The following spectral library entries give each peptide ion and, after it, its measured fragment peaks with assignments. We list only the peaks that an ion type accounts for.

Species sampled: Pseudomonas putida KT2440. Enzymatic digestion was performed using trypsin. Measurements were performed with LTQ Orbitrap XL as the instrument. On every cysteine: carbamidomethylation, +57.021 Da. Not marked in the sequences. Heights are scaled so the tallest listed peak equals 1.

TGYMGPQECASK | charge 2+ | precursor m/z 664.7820
<peaks>
129.102 : 0.128 <y1-H2O>
136.075 : 1.000 <Imm-Y>
147.112 : 0.045 <y1>
159.076 : 0.078 <b2>
322.139 : 0.496 <b3>
410.184 : 0.052 <y7^2+>
465.207 : 0.047 <y4>
504.212 : 0.046 <y9^2+>
594.254 : 0.067 <y5>
819.364 : 0.261 <y7>
876.385 : 0.746 <y8>
1007.422 : 0.269 <y9>
</peaks>
Chance of being right: 0.99

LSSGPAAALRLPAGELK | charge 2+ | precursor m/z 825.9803
<peaks>
129.102 : 1.000 <y1-H2O>
130.086 : 0.101 <y1-NH3>
147.112 : 0.457 <y1>
260.197 : 0.676 <y2>
614.348 : 0.361 <y6>
653.900 : 0.434 <y13^2+>
682.401 : 0.429 <y14^2+>
725.922 : 0.863 <y15^2+>
769.439 : 0.347 <y16^2+>
1067.650 : 0.374 <y10>
1306.778 : 0.093 <y13>
1391.753 : 0.673 <b15>
</peaks>
Chance of being right: 0.99